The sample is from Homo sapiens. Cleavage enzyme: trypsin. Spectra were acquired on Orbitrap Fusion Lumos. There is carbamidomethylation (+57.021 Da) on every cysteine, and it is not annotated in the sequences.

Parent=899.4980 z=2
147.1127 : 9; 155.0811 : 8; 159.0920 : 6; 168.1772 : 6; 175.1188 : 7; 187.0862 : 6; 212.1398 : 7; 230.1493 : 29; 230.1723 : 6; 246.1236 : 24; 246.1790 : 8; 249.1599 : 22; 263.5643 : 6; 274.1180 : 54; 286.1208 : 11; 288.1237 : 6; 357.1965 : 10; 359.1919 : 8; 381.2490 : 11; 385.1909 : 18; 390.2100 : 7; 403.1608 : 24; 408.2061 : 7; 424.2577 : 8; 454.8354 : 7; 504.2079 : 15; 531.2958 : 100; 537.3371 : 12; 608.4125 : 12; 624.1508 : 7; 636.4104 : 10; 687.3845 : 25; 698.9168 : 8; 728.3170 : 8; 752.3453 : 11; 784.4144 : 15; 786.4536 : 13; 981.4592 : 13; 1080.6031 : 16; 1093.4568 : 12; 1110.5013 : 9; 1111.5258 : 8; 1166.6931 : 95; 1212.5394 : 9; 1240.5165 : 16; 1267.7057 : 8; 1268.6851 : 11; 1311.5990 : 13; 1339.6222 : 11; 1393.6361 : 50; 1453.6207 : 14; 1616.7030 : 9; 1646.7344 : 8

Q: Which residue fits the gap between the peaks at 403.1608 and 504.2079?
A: The distance between the peaks is 101.0471, which fits the residue mass of threonine (T), 101.0477.

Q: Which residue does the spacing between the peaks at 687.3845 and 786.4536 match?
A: The interval measures 99.0691 and matches valine (V), residue mass 99.0684.

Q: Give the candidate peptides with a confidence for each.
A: SWETKPGLLVGVPGMVK
Probability correct: 99%

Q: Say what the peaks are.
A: 147.1127 = y1, 155.0811 = internal-PG, 159.0920 = imm W, 212.1398 = internal-TK-H2O, 230.1493 = internal-TK, 246.1236 = a2, 246.1790 = y2, 274.1180 = b2, 286.1208 = internal-PGM, 359.1919 = internal-ETK, 381.2490 = internal-PGLL, 385.1909 = internal-VPGM, 403.1608 = b3, 504.2079 = b4, 531.2958 = y5, 537.3371 = internal-PGLLVG, 687.3845 = y7, 786.4536 = y8, 1166.6931 = y12, 1267.7057 = b12

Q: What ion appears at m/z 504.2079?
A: m/z 504.2079 = b4; the first 4 residues (SWET), charge 1+.

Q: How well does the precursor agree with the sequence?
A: The computed m/z is 899.5002; the error is therefore -2.5 ppm.

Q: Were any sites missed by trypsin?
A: No missed sites.